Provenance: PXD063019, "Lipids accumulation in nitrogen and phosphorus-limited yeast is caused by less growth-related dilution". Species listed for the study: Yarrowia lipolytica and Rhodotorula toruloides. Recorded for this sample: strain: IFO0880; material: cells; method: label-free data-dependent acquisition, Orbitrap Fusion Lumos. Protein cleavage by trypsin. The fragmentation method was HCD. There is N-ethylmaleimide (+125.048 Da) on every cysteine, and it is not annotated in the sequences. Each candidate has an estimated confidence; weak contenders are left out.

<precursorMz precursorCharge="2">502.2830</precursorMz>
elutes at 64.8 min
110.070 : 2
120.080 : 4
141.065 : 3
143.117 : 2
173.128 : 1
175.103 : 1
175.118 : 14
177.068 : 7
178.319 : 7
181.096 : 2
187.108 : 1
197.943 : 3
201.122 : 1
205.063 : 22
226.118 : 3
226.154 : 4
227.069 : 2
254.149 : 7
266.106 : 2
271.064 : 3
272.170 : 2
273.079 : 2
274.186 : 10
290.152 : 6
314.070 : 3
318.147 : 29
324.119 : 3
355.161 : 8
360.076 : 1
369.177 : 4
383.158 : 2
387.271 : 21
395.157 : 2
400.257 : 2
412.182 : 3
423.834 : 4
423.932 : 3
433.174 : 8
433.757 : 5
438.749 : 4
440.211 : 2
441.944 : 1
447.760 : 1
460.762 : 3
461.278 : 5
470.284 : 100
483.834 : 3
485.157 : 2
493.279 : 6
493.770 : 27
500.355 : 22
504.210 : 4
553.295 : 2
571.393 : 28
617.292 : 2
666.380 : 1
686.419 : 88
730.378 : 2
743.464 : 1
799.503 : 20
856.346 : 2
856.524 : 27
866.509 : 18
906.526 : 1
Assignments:
| m/z | ion |
|---|---|
| 141.065 | b2-CH4SO |
| 175.118 | y1 |
| 177.068 | a2 |
| 205.063 | b2 |
| 254.149 | b3-CH4SO |
| 274.186 | y2 |
| 290.152 | a3 |
| 318.147 | b3 |
| 369.177 | b4-CH4SO |
| 387.271 | y3 |
| 400.257 | y7^2 |
| 433.174 | b4 |
| 440.211 | b5-CH4SO |
| 470.284 | prec-CH4SO^2 |
| 493.279 | prec-H2O^2 |
| 493.770 | prec-NH3^2 |
| 500.355 | y4 |
| 504.210 | b5 |
| 553.295 | b6-CH4SO |
| 571.393 | y5 |
| 617.292 | b6 |
| 666.380 | b7-CH4SO |
| 686.419 | y6 |
| 730.378 | b7 |
| 799.503 | y7 |
| 856.524 | y8 |
Hits:
1. M(+15.99)GLDALLVR (confidence 0.99)
Precursor error: -1.7 ppm
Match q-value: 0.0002
Neutral mass: 1002.551 Da
Stretches of unproven order: none